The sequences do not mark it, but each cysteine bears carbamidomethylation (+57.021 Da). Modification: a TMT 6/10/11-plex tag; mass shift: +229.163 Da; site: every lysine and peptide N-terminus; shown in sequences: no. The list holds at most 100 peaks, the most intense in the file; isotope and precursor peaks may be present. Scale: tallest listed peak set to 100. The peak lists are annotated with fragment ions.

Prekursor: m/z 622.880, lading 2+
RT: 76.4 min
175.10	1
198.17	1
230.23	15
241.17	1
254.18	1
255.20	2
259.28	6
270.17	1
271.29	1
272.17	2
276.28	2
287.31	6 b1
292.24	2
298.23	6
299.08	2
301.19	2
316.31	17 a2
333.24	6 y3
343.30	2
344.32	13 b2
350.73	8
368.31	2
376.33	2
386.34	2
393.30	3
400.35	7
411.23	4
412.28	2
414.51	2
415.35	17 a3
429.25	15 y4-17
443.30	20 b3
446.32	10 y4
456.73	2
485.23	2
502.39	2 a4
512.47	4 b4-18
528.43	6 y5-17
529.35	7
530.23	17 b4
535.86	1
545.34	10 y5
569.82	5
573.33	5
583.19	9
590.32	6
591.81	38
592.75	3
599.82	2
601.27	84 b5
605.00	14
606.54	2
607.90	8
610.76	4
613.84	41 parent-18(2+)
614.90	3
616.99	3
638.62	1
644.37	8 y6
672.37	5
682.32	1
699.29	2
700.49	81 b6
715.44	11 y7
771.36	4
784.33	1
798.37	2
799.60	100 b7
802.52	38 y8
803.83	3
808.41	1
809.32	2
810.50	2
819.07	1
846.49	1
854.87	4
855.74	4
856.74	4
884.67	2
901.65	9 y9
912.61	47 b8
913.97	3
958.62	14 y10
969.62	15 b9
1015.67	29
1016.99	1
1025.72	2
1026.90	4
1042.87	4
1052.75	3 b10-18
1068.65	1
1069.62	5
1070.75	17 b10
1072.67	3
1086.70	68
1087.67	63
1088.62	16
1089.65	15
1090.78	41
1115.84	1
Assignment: GGVSAVVIGTR (99%)
PTMs: only the fixed ones
Formula: C51[13C]4H98N15[15N]O16
Bonds covered: 10 of 10
Protein's organism: Paratrimastix pyriformis
Observed mass: 1243.745 Da
Residues the ladder does not order: none

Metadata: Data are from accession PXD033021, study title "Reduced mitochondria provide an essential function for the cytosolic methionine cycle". Source organism: Paratrimastix pyriformis. The sample: material: cells; tmt channels: differential centrifugation subcellular fractions (LOPIT). The protease used was trypsin. Acquisition: CID on Orbitrap Fusion. Low-resolution MS/MS; allow 0.5 m/z on fragment masses.